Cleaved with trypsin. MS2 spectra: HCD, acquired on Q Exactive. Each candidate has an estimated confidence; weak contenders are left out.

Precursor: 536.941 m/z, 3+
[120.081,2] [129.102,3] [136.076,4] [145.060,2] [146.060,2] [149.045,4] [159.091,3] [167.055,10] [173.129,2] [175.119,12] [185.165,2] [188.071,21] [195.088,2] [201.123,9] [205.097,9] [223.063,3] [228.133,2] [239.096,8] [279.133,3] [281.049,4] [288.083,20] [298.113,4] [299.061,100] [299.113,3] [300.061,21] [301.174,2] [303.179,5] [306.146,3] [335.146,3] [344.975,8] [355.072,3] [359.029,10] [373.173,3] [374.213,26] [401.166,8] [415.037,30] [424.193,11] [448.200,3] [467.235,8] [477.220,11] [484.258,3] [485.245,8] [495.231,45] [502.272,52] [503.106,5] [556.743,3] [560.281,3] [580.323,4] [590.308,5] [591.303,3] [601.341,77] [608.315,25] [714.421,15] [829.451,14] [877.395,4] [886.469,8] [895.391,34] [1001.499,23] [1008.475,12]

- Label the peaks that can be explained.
  175.12	y1 +R
303.18	y2 +Q
374.21	y3 +A
502.27	y4 +Q
601.34	y5 +V
301.17	y5^2
714.42	y6 +I
829.45	y7 +D
886.47	y8 +G
1001.50	y9 +N[+0.9840]
195.09	b2 +GH
424.19	b5 +SAA
495.23	b6 +A
608.32	b7 +I
895.39	b10 +N[+0.9840]GD
448.20	b10^2
1008.48	b11 +I
485.25	y4-NH3
335.15	b4-H2O
477.22	b6-H2O
590.31	b7-H2O
467.24	a6
580.32	a7
228.13	internal VQ
288.08	internal N[+0.9840]GD
401.17	internal IN[+0.9840]GD

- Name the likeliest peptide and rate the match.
  1. GHSAAAIN[+0.9840]GDIVQAQR (99%)

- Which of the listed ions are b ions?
  b2, b5, b6, b7, b10 and b11.

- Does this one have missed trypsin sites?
  Missed cleavages: none.

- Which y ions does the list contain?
  y1, y2, y3, y4, y5, y6, y7, y8 and y9.